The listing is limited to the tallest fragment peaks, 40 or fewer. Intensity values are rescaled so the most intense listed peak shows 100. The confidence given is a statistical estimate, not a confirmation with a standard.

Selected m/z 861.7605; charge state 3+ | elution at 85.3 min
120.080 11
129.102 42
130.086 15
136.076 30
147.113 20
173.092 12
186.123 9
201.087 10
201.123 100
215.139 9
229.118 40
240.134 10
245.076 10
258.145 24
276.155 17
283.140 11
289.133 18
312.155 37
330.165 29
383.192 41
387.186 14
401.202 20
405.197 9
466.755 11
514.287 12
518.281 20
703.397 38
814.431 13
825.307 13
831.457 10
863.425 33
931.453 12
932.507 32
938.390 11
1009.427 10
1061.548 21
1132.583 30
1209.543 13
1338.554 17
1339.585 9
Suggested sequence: DLTALC[Carbamidomethyl]KEYDELAETQGKLEEK
Probability: 0.99
Runners-up: nothing close
Calculated mass: 2582.2422 Da; Matched intensity: 85%; Protein: Lysine-specific histone demethylase 1A (KDM1A, O60341); Species: Homo sapiens; Measured neutral mass: 2582.260 Da; Stretches of unproven order: D1-L2, C6-E8, Y9-D10, E11-L12, G17-K18
Fragment annotation: 129.102 (y1-18), 130.086 (y1-17), 136.076 (imm. Y), 147.113 (y1), 173.092 (internal TA), 186.123 (internal GK), 201.087 (internal AE), 201.123 (a2), 215.139 (internal LT), 229.118 (b2), 245.076 (internal DE), 258.145 (y2-18), 276.155 (y2), 289.133 (internal C[Carbamidomethyl]K), 312.155 (b3-18), 330.165 (b3), 383.192 (b4-18), 387.186 (y3-18), 401.202 (b4), 405.197 (y3), 466.755 (y8^2+), 514.287 (b5), 518.281 (y4), 703.397 (y6), 814.431 (y7-17), 831.457 (y7), 931.453 (b8), 932.507 (y8), 1061.548 (y9), 1132.583 (y10), 1209.543 (b10)

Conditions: Sample species: Homo sapiens. Experimental condition: clinical group: histologically normal; time: fetal; material: liver; extract: basic reversed-phase peptide fractionation; method: basic reversed-phase fractionation, LTQ Orbitrap Elite; fraction: 27. Proteins were proteolysed with trypsin. MS2 fragmentation method: HCD.